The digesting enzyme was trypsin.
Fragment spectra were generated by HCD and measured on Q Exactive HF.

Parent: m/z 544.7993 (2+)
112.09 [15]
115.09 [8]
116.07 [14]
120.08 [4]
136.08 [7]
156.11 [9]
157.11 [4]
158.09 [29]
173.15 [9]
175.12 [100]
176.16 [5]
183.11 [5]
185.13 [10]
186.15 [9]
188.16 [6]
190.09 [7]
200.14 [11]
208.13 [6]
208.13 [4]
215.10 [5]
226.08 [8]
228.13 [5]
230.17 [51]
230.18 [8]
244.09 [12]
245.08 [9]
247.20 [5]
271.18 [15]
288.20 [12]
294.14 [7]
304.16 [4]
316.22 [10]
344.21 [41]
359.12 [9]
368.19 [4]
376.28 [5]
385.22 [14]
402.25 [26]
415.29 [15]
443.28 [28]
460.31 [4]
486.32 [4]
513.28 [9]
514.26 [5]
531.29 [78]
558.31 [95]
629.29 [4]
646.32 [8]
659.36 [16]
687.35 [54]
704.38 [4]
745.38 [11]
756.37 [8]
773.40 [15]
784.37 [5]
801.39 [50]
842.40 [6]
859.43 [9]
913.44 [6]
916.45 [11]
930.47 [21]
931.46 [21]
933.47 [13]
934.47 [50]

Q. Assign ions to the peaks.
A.
y1	175.12
b3	558.31
y4	531.29
b4	687.35
tag ion	230.17
b5	801.39
b1	344.21
y1-NH3	158.09
b2	443.28
y3	402.25
a4	659.36
a5	773.40
immonium R-NH3	112.09
a2	415.29
y2-NH3	271.18
y3-NH3	385.22
EN internal	244.09
y2	288.20
NI-CO internal	200.14
y6	745.38
a1	316.22
y4-H2O	513.28
DE internal	245.08
DEN internal	359.12
y5	646.32
EN-H2O internal	226.08
b5-NH3	784.37
y4-NH3	514.26
VD internal	215.10
NI internal	228.13
y5-NH3	629.29
y1-H2O	157.11

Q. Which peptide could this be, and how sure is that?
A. [+229.1629]-NVDENIR, 0.99

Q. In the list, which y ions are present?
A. y1, y2, y3, y4, y5 and y6.

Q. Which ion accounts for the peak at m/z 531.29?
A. The m/z 531.29 peak is y4, meaning the last 4 residues (ENIR), charge 1+.